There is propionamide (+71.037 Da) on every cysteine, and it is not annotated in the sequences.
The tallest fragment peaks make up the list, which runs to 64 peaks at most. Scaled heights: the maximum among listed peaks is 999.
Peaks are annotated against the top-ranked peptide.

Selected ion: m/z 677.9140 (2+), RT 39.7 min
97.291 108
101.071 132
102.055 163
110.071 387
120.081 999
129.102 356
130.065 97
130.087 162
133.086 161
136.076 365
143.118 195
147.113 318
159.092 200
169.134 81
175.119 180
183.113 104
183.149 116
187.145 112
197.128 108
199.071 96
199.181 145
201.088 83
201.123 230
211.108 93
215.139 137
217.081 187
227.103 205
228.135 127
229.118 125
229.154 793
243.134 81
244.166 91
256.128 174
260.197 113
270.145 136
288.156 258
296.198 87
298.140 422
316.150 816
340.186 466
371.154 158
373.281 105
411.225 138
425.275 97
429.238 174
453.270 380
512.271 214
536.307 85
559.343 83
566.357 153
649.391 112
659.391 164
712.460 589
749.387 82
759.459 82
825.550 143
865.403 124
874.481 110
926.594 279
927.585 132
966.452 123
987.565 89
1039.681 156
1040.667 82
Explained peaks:
ion	m/z
y1	147.11
y2	260.20
y3	373.28
y6	712.46
y7	825.55
y8	926.59
y9	1039.68
b2	217.08
b3	316.15
b4	429.24
y1-18	129.10
y1-17	130.09
b2-18	199.07
b3-18	298.14
b4-18	411.23
b5-18	512.27
a3	288.16
int(IPE)	340.19
int(LTIP)	425.28
int(IPEI)	453.27
int(PEIII)	566.36
imm E	102.06
Suggested sequence: S[Formyl]TVLTIPEIIIK [weak]; [Formyl]-STVLTIPEIIIK [very weak]; ST[Formyl]VLTIPEIIIK [very weak]
Too few site-determining ions to place the modification firmly.
Source protein: Coagulation factor XIII A chain (F13A1, P00488); Protein positions: 625-636; Protein's organism: Homo sapiens; Measured neutral mass: 1353.813 Da

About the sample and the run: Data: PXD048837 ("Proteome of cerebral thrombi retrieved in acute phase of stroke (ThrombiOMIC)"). Origin (species): Homo sapiens. Sample conditions: material: cerebral thrombus; clinical group: acute ischemic stroke with large vessel occlusion; treatment: mechanical thrombectomy; extract: gel portion 130-40 kDa, in-gel tryptic digest. Peptides were produced with trypsin as the protease. For these measurements the instrument was Q Exactive and fragmentation was done by HCD.